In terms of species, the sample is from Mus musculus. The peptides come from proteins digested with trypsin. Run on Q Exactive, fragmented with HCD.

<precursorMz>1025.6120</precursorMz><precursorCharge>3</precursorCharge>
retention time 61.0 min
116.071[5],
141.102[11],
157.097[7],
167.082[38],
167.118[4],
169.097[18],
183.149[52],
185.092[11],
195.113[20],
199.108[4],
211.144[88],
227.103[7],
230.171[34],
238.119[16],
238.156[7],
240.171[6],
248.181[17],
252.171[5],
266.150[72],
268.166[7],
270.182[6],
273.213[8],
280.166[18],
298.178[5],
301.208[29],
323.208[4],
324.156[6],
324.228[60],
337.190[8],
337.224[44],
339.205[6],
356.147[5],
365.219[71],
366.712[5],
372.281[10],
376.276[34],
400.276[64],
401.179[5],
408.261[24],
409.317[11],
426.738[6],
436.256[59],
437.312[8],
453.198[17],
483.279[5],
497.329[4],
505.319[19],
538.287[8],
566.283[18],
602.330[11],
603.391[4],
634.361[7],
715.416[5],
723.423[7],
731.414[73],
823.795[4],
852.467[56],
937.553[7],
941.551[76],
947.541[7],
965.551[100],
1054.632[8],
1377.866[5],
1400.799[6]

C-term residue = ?
Lysine, K.

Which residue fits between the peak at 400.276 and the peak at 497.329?
A gap of 97.053 fits proline (P), residue mass 97.053.

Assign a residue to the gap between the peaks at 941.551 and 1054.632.
Gap of 113.081 observed, consistent with residue mass 113.084 for leucine or isoleucine (L/I).

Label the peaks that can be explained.
* 376.276 = y1
* 505.319 = y2
* 634.361 = y3
* 731.414 = y4
* 941.551 = y6
* 1054.632 = y7
* 1377.866 = y10
* 301.208 = b1
* 400.276 = b2
* 497.329 = b3
* 723.423 = b5
* 852.467 = b6
* 965.551 = b7
* 1400.799 = b12
* 947.541 = b7-H2O
* 273.213 = a1
* 372.281 = a2
* 937.553 = a7
* 266.150 = int. PPA
* 268.166 = int. PAV
* 280.166 = int. PSI-H2O
* 298.178 = int. PSI
* 324.156 = int. PPE
* 324.228 = int. IPL
* 339.205 = int. PAVA
* 356.147 = int. PEE
* 365.219 = int. PPAV
* 436.256 = int. PPAVA
* 437.312 = int. IPLL
* 453.198 = int. PPEE
* 566.283 = int. PPEEI
* 230.171 = tag ion

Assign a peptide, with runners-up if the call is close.
* [TMT6plex]-AVPPEEIPPAVAPSIPLLLPLPEEK[TMT6plex], probability 0.99

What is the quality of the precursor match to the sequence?
The error is +1.9 ppm, given a calculated m/z of 1025.6101.

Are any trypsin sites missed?
It has none.

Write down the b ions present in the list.
b1, b2, b3, b5, b6, b7 and b12.